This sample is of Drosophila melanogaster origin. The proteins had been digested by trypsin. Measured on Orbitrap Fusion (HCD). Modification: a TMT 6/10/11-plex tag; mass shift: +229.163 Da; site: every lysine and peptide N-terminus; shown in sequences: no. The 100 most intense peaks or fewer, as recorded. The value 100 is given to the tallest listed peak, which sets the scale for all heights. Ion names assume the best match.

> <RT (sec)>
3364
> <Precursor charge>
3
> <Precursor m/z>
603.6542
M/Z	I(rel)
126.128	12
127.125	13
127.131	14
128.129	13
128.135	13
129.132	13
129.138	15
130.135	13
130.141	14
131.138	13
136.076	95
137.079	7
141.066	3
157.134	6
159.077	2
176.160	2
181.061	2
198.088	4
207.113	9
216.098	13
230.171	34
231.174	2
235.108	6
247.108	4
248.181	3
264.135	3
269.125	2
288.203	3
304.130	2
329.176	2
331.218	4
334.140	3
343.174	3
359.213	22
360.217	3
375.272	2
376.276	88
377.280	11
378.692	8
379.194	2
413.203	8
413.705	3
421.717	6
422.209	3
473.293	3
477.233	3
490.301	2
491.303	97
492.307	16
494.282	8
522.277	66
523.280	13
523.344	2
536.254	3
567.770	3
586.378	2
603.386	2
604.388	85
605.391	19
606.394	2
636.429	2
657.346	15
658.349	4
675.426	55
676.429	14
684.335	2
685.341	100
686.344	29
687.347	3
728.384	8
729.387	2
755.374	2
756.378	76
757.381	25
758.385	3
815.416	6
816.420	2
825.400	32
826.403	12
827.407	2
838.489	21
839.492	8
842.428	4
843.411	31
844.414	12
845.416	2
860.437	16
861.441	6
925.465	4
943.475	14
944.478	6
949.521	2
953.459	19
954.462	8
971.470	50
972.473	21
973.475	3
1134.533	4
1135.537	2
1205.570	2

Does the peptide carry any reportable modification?
No, none.

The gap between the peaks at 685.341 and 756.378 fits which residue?
A gap of 71.037 fits alanine (A), residue mass 71.037.

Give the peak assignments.
376.28: y1+; 491.30: y2+; 675.43: y4+; 838.49: y5+; 359.21: b1+; 522.28: b2+; 685.34: b3+; 756.38: b4+; 843.41: b5+; 971.47: b6+; 1134.53: b7+; 1205.57: b8+; 473.29: y2-H2O+; 586.38: y3-H2O+; 949.52: y6-NH3+; 825.40: b5-H2O+; 953.46: b6-H2O+; 331.22: a1+; 494.28: a2+; 657.35: a3+; 728.38: a4+; 815.42: a5+; 943.48: a6+; 141.07: int AS-H2O; 159.08: int AS; 198.09: int SQ-H2O; 207.11: int YA-CO; 216.10: int SQ; 235.11: int YA; 136.08: Imm-Y; 230.17: intact tag; 126.13: tag reporter; 127.13: tag reporter; 127.13: tag reporter; 128.13: tag reporter; 128.14: tag reporter; 129.13: tag reporter; 129.14: tag reporter; 130.14: tag reporter; 130.14: tag reporter; 131.14: tag reporter; 137.08: Imm-Y M+1; 231.17: intact tag M+1; 360.22: b1+ M+1; 377.28: y1+ M+1; 492.31: y2+ M+1; 523.28: b2+ M+1; 658.35: a3+ M+1; 676.43: y4+ M+1; 686.34: b3+ M+1; 687.35: b3+ M+2; 729.39: a4+ M+1; 757.38: b4+ M+1; 758.39: b4+ M+2; 816.42: a5+ M+1; 826.40: b5-H2O+ M+1; 827.41: b5-H2O+ M+2; 839.49: y5+ M+1; 844.41: b5+ M+1; 845.42: b5+ M+2; 944.48: a6+ M+1; 954.46: b6-H2O+ M+1; 972.47: b6+ M+1; 973.48: b6+ M+2; 1135.54: b7+ M+1

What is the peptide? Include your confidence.
EYYASQYALDK
How sure: high

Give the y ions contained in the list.
y1, y2, y4 and y5.

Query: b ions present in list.
b1, b2, b3, b4, b5, b6, b7 and b8.

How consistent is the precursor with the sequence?
+0.5 ppm, based on a calculated m/z of 603.6539.